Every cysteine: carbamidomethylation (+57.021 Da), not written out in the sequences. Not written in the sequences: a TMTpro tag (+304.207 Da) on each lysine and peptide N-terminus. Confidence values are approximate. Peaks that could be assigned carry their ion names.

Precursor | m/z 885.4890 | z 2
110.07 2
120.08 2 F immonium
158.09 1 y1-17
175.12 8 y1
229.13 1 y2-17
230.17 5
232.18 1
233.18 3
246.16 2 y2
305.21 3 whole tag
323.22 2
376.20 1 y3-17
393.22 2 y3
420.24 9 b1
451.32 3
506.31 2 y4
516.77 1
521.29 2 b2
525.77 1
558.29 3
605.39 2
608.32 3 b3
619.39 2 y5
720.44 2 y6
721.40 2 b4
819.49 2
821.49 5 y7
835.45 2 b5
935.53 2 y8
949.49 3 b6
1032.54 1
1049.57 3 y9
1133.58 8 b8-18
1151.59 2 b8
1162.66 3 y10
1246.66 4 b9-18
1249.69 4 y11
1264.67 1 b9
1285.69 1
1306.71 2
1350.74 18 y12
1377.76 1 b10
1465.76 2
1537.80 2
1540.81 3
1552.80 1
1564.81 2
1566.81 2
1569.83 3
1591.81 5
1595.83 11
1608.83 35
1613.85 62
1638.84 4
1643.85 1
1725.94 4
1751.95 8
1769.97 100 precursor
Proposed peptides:
- DTSLNNTTILFAR, probability 99%
Mods: only the fixed ones
Elemental formula: C71[13C]7H129N19[15N]2O25
Bond coverage: 12 of 12
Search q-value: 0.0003
Taxon: Python bivittatus
Neutral mass: 1768.963 Da
Stretches of unproven order: none

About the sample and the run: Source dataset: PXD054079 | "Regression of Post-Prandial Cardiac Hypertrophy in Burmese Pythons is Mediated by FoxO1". Derived from Python bivittatus. The sample: material: heart ventricle tissue; mixed: pooled feeding timepoints (TMT multiplex). Digested with trypsin. The spectra were recorded on Q Exactive HF-X. Fragment peaks have been charge-reduced to 1+ wherever their charge could be determined.